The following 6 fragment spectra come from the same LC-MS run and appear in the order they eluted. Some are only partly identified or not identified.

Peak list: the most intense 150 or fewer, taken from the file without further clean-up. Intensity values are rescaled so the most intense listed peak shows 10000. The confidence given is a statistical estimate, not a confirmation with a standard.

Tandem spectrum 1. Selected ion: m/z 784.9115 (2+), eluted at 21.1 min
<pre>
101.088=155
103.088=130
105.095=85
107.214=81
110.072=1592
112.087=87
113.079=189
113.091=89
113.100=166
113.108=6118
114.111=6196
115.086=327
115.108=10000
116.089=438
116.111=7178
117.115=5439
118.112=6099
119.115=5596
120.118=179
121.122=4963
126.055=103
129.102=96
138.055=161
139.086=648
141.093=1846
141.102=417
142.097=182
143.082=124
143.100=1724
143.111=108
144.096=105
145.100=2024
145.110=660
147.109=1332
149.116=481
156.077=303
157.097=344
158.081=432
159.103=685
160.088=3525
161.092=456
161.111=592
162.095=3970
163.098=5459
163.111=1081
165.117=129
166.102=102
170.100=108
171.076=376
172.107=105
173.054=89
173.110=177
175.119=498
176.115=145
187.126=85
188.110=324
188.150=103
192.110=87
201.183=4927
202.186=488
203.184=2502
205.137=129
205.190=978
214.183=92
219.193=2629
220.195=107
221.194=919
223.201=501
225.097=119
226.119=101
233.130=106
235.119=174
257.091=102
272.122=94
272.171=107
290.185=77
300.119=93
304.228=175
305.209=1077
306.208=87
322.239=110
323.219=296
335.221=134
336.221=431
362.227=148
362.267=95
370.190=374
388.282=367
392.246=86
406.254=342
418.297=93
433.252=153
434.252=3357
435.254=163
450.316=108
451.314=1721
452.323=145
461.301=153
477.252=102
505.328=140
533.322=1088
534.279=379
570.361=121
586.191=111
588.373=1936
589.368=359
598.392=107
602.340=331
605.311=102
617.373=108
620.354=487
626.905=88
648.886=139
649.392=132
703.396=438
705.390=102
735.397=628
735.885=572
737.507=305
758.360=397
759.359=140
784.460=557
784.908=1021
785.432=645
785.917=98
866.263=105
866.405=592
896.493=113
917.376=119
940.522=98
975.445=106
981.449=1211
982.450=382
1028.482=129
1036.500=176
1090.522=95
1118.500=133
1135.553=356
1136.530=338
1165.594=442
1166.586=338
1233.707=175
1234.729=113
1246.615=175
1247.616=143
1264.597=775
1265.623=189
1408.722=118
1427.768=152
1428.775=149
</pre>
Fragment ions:
451.314 → y1+ +K[iTRAQ8plex]
588.373 → y2+ +H
703.396 → y3+ +D
1036.500 → y6+ +SMD
1135.553 → y7+ +V
434.252 → b1+ +[iTRAQ8plex]-E
533.322 → b2+ +V
620.354 → b3+ +S
866.405 → b5+ +MD
981.449 → b6+ +D
1118.500 → b7+ +H
570.361 → y2-H2O+
602.340 → b3-H2O+
406.254 → a1+
505.328 → a2+
784.908 → precursor++
110.072 → immonium H
305.209 → intact tag
113.108 → reporter ion
114.111 → reporter ion
115.108 → reporter ion
116.111 → reporter ion
117.115 → reporter ion
118.112 → reporter ion
119.115 → reporter ion
120.118 → reporter ion
121.122 → reporter ion
435.254 → b1+ iso1
982.450 → b6+ iso1
Top candidate: [iTRAQ8plex]-EVSMDDHK[iTRAQ8plex] - 0.95
Source protein: Sodium/potassium-transporting ATPase subunit alpha-1 (ATP1A1, P05023) | Neutral mass: 1567.808 Da | Residues the ladder does not order: M4-D5

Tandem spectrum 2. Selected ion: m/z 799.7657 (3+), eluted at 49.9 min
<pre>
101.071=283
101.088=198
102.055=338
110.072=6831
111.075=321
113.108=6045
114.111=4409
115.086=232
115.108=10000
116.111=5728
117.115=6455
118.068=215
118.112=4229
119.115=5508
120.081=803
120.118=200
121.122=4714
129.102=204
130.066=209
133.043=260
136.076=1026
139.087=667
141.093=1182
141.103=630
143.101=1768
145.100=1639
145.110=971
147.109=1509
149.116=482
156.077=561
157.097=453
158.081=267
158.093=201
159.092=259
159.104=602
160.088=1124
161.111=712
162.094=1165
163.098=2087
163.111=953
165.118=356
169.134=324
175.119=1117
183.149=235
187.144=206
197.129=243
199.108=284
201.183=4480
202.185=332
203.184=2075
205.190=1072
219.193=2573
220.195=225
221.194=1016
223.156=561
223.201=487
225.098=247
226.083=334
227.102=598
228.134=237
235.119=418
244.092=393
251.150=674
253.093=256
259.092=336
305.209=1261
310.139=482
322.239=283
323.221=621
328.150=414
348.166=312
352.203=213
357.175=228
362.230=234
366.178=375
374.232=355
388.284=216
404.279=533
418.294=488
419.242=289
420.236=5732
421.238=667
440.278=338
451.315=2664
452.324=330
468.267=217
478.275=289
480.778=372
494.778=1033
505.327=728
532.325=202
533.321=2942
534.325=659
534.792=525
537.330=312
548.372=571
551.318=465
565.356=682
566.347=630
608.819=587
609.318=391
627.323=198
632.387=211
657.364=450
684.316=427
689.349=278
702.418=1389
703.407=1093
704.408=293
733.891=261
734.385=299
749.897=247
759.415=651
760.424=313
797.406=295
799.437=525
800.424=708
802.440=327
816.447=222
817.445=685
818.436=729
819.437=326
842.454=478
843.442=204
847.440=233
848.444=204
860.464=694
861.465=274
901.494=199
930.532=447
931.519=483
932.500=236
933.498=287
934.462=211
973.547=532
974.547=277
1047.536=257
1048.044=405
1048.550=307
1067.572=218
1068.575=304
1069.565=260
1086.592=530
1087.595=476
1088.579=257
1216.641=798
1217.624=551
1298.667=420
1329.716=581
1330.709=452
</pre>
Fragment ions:
451.315 → y1+ +K[iTRAQ8plex]
566.347 → y2+ +N[Deamidated]
703.407 → y3+ +H
352.203 → y3++
818.436 → y4+ +D
931.519 → y5+ +L
1068.575 → y6+ +H
534.792 → y6++
420.236 → b1+ +[iTRAQ8plex]-D
533.321 → b2+ +L
759.415 → b4+ +PE
860.464 → b5+ +T
973.547 → b6+ +L
1216.641 → b8+ +NE
1329.716 → b9+ +L
733.891 → b10++ +H
842.454 → b5-H2O+
505.327 → a2+
310.139 → int(PET-H2O)
328.150 → int(PET)
357.175 → int(LNE)
366.178 → int(HLD)
684.316 → int(PETLNE)
102.055 → immonium E
110.072 → immonium H
305.209 → intact tag
113.108 → reporter ion
114.111 → reporter ion
115.108 → reporter ion
116.111 → reporter ion
117.115 → reporter ion
118.112 → reporter ion
119.115 → reporter ion
120.118 → reporter ion
121.122 → reporter ion
111.075 → immonium H iso1
421.238 → b1+ iso1
534.325 → b2+ iso1
704.408 → y3+ iso1
760.424 → b4+ iso1
819.437 → y4+ iso1
861.465 → b5+ iso1
974.547 → b6+ iso1
1330.709 → b9+ iso1
Top candidate: [iTRAQ8plex]-DLPETLNELHLDHN[Deamidated]K[iTRAQ8plex] - 0.75
Neutral mass: 2396.275 Da

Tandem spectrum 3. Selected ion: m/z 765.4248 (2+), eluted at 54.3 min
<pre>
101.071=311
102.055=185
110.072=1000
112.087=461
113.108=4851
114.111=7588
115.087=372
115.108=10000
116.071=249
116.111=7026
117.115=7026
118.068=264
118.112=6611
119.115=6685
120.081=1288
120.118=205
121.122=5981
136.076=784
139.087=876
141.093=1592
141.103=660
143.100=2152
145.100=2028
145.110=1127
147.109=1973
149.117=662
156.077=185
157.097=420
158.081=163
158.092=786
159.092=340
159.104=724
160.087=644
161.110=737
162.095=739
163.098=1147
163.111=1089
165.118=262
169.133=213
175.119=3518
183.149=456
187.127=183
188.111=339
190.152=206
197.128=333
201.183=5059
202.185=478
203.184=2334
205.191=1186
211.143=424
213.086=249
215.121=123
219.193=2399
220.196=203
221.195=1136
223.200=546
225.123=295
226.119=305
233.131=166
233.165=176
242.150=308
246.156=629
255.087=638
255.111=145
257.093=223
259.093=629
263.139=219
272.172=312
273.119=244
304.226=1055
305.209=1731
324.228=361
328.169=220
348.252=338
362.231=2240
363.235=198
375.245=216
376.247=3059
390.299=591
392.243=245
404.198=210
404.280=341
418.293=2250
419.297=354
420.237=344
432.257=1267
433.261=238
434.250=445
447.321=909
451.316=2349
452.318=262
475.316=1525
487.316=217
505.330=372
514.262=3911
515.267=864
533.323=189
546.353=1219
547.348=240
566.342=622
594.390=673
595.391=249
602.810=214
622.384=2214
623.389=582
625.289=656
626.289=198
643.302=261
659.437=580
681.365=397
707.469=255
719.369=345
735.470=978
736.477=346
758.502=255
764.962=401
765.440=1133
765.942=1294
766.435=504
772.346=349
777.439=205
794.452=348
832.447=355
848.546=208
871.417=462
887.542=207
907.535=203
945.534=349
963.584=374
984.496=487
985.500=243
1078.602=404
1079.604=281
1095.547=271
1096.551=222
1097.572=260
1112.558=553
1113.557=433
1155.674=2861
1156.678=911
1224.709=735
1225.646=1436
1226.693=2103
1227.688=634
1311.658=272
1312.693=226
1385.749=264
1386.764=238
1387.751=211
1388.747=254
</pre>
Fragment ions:
175.119 → y1+ +R
514.262 → y4+ +E[Dehydrated]LD
643.302 → y5+ +E
772.346 → y6+ +E
871.417 → y7+ +V
984.496 → y8+ +L
1112.558 → y9+ +Q
418.293 → b1+ +[iTRAQ8plex]-I
546.353 → b2+ +Q
659.437 → b3+ +L
758.502 → b4+ +V
887.542 → b5+ +E
158.092 → y1-NH3+
273.119 → y2-NH3+
625.289 → y5-H2O+
1095.547 → y9-NH3+
390.299 → a1+
101.071 → immonium Q
102.055 → immonium E
112.087 → immonium R-NH3
305.209 → intact tag
113.108 → reporter ion
114.111 → reporter ion
115.108 → reporter ion
116.111 → reporter ion
117.115 → reporter ion
118.112 → reporter ion
119.115 → reporter ion
120.118 → reporter ion
121.122 → reporter ion
419.297 → b1+ iso1
515.267 → y4+ iso1
626.289 → y5-H2O+ iso1
985.500 → y8+ iso1
1096.551 → y9-NH3+ iso1
1113.557 → y9+ iso1
Top candidate: [iTRAQ8plex]-IQLVEEE[Dehydrated]LDR - 0.65; else [iTRAQ8plex]-IQLVEE[Dehydrated]ELDR - 0.10; else [iTRAQ8plex]-IQLVEEELD[Dehydrated]R - 0.10
Neutral mass: 1528.835 Da

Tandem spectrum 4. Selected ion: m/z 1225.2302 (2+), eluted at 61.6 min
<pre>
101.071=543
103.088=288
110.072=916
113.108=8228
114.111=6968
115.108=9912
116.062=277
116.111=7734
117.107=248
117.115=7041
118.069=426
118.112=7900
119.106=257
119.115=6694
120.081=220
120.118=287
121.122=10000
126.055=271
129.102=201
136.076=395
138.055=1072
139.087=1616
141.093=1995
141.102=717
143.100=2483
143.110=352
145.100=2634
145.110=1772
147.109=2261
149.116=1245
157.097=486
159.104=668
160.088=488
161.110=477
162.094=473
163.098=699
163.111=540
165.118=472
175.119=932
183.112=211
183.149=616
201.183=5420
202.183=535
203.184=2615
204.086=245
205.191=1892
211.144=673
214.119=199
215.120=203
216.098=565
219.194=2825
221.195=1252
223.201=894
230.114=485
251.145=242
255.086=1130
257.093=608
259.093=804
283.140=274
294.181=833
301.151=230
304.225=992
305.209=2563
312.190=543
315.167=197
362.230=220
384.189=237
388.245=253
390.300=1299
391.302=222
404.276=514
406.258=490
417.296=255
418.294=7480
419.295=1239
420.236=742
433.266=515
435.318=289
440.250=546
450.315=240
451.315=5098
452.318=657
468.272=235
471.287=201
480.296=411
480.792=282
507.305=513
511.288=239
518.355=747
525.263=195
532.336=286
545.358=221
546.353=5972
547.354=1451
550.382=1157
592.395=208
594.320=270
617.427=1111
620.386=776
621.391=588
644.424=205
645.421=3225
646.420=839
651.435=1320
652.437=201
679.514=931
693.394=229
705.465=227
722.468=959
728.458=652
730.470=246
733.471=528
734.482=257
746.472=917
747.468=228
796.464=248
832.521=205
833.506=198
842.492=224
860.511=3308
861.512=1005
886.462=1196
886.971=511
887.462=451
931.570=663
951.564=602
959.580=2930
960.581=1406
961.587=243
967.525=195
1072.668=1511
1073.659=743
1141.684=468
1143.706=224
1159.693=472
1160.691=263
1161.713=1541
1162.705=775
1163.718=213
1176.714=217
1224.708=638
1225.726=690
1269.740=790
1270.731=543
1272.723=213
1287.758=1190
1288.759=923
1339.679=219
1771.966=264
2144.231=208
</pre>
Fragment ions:
451.315 → y1+ +K[iTRAQ8plex]
550.382 → y2+ +V
651.435 → y3+ +T
722.468 → y4+ +A
951.564 → y6+ +TQ
1161.713 → y8+ +PL
418.294 → b1+ +[iTRAQ8plex]-L
546.353 → b2+ +Q
645.421 → b3+ +V
746.472 → b4+ +T
860.511 → b5+ +N
959.580 → b6+ +V
1072.668 → b7+ +L
1159.693 → b8+ +S
1287.758 → b9+ +Q
832.521 → y5-H2O+
833.506 → y5-NH3+
1143.706 → y8-H2O+
1272.723 → y9-NH3+
728.458 → b4-H2O+
842.492 → b5-H2O+
1141.684 → b8-H2O+
1269.740 → b9-H2O+
390.300 → a1+
518.355 → a2+
617.427 → a3+
183.149 → int(PL-CO)
211.144 → int(PL)
214.119 → int(NV)
216.098 → int(TN)
230.114 → int(TQ)
283.140 → int(TQA-H2O)
294.181 → int(PLT-H2O)
301.151 → int(TQA)
312.190 → int(PLT)
315.167 → int(VTN)
440.250 → int(QPLT)
511.288 → int(PLTQA)
101.071 → immonium Q
305.209 → intact tag
113.108 → reporter ion
114.111 → reporter ion
115.108 → reporter ion
116.111 → reporter ion
117.107 → reporter ion
117.115 → reporter ion
118.112 → reporter ion
119.106 → reporter ion
119.115 → reporter ion
120.118 → reporter ion
121.122 → reporter ion
391.302 → a1+ iso1
419.295 → b1+ iso1
452.318 → y1+ iso1
547.354 → b2+ iso1
646.420 → b3+ iso1
652.437 → y3+ iso1
861.512 → b5+ iso1
960.581 → b6+ iso1
961.587 → b6+ iso2
1160.691 → b8+ iso1
1288.759 → b9+ iso1
Top candidate: [iTRAQ8plex]-LQVTNVLSQPLTQATVK[iTRAQ8plex] via the M+1 peak - 0.99
Source protein: Dolichyl-diphosphooligosaccharide--protein glycosyltransferase subunit 2 (RPN2, P04844) | Neutral mass: 2448.446 Da (M+1 peak) | Residues the ladder does not order: P10-L11, T12-Q13

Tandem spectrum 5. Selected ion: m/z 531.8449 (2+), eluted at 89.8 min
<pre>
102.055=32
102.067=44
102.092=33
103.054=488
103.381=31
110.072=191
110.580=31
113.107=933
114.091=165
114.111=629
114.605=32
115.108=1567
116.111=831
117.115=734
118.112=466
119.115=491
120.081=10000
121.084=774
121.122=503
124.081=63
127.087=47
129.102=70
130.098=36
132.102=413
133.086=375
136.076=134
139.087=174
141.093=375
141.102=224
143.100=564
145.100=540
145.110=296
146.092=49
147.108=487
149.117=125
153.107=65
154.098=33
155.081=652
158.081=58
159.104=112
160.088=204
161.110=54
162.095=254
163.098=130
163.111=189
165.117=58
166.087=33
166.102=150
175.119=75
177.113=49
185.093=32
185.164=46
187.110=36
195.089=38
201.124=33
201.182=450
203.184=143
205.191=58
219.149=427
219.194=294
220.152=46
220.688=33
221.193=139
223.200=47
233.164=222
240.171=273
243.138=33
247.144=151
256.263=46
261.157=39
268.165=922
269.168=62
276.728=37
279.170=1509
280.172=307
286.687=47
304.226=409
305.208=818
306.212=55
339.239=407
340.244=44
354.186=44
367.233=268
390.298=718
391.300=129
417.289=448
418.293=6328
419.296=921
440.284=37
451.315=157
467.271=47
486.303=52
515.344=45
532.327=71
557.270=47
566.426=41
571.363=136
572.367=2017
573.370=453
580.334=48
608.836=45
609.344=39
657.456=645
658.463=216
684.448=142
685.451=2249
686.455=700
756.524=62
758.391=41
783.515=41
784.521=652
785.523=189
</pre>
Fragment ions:
132.102 → y1+ +L
279.170 → y2+ +F
418.293 → b1+ +[iTRAQ8plex]-L
515.344 → b2+ +P
572.367 → b3+ +G
685.451 → b4+ +L
784.521 → b5+ +V
114.091 → y1-H2O+
261.157 → y2-H2O+
390.298 → a1+
657.456 → a4+
756.524 → a5+
127.087 → int(PG-CO)
155.081 → int(PG)
219.149 → int(VF-CO)
247.144 → int(VF)
268.165 → int(PGL)
367.233 → int(PGLV)
113.107 → reporter ion
114.111 → reporter ion
115.108 → reporter ion
116.111 → reporter ion
117.115 → reporter ion
118.112 → reporter ion
119.115 → reporter ion
121.122 → reporter ion
220.152 → int(VF-CO) iso1
269.168 → int(PGL) iso1
280.172 → y2+ iso1
391.300 → a1+ iso1
419.296 → b1+ iso1
573.370 → b3+ iso1
658.463 → a4+ iso1
686.455 → b4+ iso1
785.523 → b5+ iso1
Top candidate: [iTRAQ8plex]-LPGLVFL - 0.95
Source protein: Prolargin (PRELP, P51888) | Neutral mass: 1061.675 Da | Specificity: one end was not made by the enzyme | Residues the ladder does not order: none

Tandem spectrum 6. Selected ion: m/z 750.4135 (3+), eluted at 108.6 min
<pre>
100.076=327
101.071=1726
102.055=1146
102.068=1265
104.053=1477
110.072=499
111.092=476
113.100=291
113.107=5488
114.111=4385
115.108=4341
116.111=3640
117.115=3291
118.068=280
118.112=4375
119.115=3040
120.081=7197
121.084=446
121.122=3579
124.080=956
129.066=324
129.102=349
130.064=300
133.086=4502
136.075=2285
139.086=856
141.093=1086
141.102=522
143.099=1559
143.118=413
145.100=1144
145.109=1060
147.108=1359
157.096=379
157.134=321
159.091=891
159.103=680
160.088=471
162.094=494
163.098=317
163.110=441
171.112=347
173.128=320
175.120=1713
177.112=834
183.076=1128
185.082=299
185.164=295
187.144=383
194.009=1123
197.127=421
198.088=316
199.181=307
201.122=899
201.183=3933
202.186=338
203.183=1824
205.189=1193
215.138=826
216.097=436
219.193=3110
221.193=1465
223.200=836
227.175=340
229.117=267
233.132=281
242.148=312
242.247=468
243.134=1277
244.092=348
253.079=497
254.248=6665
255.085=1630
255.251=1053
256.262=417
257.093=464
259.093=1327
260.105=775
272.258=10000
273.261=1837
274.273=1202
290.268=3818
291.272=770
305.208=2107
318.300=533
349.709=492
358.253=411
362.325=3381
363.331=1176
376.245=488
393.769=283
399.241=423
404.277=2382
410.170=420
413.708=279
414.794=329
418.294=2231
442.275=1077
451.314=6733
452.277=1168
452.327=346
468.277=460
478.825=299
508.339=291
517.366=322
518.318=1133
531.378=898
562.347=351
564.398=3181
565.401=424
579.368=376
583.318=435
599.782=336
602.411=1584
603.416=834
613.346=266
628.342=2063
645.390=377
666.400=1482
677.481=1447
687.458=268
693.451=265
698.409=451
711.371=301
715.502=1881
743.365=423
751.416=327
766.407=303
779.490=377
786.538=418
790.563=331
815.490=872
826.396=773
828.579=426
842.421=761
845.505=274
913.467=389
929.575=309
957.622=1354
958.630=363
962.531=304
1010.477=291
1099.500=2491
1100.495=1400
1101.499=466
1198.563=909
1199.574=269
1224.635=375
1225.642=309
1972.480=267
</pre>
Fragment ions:
451.314 → y1+ +K[iTRAQ8plex]
564.398 → y2+ +L
677.481 → y3+ +L
790.563 → y4+ +L
452.277 → b1+ +[iTRAQ8plex]-F
583.318 → b2+ +M
711.371 → b3+ +Q
826.396 → b4+ +D
1099.500 → b7+ +ASD
1198.563 → b8+ +V
101.071 → immonium Q
104.053 → immonium M
305.208 → intact tag
113.107 → reporter ion
114.111 → reporter ion
115.108 → reporter ion
116.111 → reporter ion
117.115 → reporter ion
118.112 → reporter ion
119.115 → reporter ion
121.122 → reporter ion
565.401 → y2+ iso1
1100.495 → b7+ iso1
1101.499 → b7+ iso2
1199.574 → b8+ iso1
Top candidate: [iTRAQ8plex]-FMQDASDVMQLLLK[iTRAQ8plex] via the M+2 peak - 0.95
Source protein: Importin-5 (IPO5, O00410) | Neutral mass: 2248.219 Da (M+2 peak) | Residues the ladder does not order: A5-D7, M9-Q10

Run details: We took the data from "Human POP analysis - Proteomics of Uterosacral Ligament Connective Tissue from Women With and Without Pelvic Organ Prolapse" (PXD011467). In terms of species, the sample is from Homo sapiens. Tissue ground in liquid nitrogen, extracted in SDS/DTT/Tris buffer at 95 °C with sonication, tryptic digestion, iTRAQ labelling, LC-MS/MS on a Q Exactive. Recorded for this sample: material: uterosacral ligament connective tissue. The protease here was trypsin. The experiment used Q Exactive as its mass spectrometer.